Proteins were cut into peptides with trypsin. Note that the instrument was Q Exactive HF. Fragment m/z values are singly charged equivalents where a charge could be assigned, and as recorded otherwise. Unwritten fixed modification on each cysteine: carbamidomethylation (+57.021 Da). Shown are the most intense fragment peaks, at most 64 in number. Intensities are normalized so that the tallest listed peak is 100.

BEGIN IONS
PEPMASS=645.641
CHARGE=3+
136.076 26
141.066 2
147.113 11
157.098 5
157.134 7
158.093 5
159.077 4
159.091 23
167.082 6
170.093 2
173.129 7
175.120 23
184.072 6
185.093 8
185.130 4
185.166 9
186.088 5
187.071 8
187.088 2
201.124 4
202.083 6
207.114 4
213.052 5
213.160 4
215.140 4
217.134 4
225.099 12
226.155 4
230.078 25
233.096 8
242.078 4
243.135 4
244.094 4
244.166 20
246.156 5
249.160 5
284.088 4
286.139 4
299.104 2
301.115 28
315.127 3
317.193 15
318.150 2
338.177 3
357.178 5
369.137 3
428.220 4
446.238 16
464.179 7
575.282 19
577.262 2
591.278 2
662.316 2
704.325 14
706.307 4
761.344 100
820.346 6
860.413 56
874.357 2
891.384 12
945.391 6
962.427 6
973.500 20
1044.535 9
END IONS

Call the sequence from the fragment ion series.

The precursor at m/z 645.641, charge 3+, has a neutral mass of 1933.901 Da.

y series (read from the C-terminus; start 19.018, water plus a proton):
y1 175.120: +156.102 = R
y2 246.156: +71.036 = A
y3 317.193: +71.037 = A
y4 446.238: +129.045 = E
y5 575.282: +129.044 = E
y6 704.325: +129.043 = E
y7 761.344: +57.019 = G
y8 860.413: +99.069 = V
y9 973.500: +113.087 = L/I
y10 1044.535: +71.035 = A
The last y ion falls 890.37 short of MH+, which corresponds to a gap of unknown composition

In the b series, reading runs from the N-terminus and begins at a proton (1.007):
b2 230.078: +229.071 = a gap, perhaps D + N
b3 301.115: +71.037 = A
b4 464.179: +163.064 = Y
b5 577.262: +113.083 = L/I
b6 706.307: +129.045 = E
b7 820.346: +114.039 = N
b8 891.384: +71.038 = A
b9 962.427: +71.043 = A

Partial sequence: [229.071]AYLENAALVGEEEAAR. I and L are not distinguished.

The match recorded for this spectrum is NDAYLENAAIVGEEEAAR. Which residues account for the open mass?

ND accounts for the 229.071 gap (calc. 229.070).
The whole peptide comes to 1933.902 Da, against 1933.901 measured.

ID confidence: secure, 99%
Assignments:
y1+ 175.120
y2+ 246.156
y3+ 317.193
y4+ 446.238
y5+ 575.282
y6+ 704.325
y7+ 761.344
y8+ 860.413
y9+ 973.500
y10+ 1044.535
b2+ 230.078
b3+ 301.115
b4+ 464.179
b5+ 577.262
b6+ 706.307
b7+ 820.346
b8+ 891.384
b9+ 962.427
y1-NH3+ 158.093
y4-H2O+ 428.220
b2-NH3+ 213.052
b3-NH3+ 284.088
b8-NH3+ 874.357
b9-NH3+ 945.391
a2+ 202.083
internal-VG 157.098
internal-AI-CO 157.134
internal-DA-CO 159.077
internal-AI 185.130
internal-IV-CO 185.166
internal-NA 186.088
internal-DA 187.071
internal-IV 213.160
internal-LE-CO 215.140
internal-LE 243.135
internal-EN 244.094
internal-VGE 286.139
internal-LEN 357.178
Imm-Y 136.076